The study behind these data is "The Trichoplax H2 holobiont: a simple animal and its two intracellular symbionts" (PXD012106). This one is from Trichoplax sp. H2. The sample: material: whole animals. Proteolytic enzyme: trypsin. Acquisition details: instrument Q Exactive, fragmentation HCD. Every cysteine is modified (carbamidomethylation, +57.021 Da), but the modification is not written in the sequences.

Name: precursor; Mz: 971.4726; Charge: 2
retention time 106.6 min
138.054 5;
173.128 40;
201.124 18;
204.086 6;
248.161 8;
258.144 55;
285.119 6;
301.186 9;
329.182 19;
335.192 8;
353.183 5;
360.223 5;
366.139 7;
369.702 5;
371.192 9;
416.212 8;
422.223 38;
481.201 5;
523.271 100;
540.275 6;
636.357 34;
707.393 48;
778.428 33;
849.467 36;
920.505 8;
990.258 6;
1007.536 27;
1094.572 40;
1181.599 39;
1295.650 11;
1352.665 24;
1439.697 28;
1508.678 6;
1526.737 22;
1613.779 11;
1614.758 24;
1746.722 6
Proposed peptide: SLGASSSGNSSSAAAAITSSTK, probability 0.99
Modified residues: none; Monoisotopic mass: 1940.9287 Da; Mass error: +1.0 ppm; Intensity explained: 87%; Backbone bonds with an ion: 19 of 21; Measured neutral mass: 1940.931 Da; Order not shown by the fragments: S1-L2, T21-K22
Explained peaks:
138.054 5 <?>;
173.128 40 <a2>;
201.124 18 <b2>;
204.086 6 <?>;
248.161 8 <y2>;
258.144 55 <b3>;
285.119 6 <?>;
301.186 9 <a4>;
329.182 19 <b4>;
335.192 8 <y3>;
353.183 5 <?>;
360.223 5 <?>;
366.139 7 <?>;
369.702 5 <?>;
371.192 9 <?>;
416.212 8 <b5>;
422.223 38 <y4>;
481.201 5 <?>;
523.271 100 <y5>;
540.275 6 <?>;
636.357 34 <y6>;
707.393 48 <y7>;
778.428 33 <y8>;
849.467 36 <y9>;
920.505 8 <y10>;
990.258 6 <?>;
1007.536 27 <y11>;
1094.572 40 <y12>;
1181.599 39 <y13>;
1295.650 11 <y14>;
1352.665 24 <y15>;
1439.697 28 <y16>;
1508.678 6 <?>;
1526.737 22 <y17>;
1613.779 11 <y18>;
1614.758 24 <?>;
1746.722 6 <?>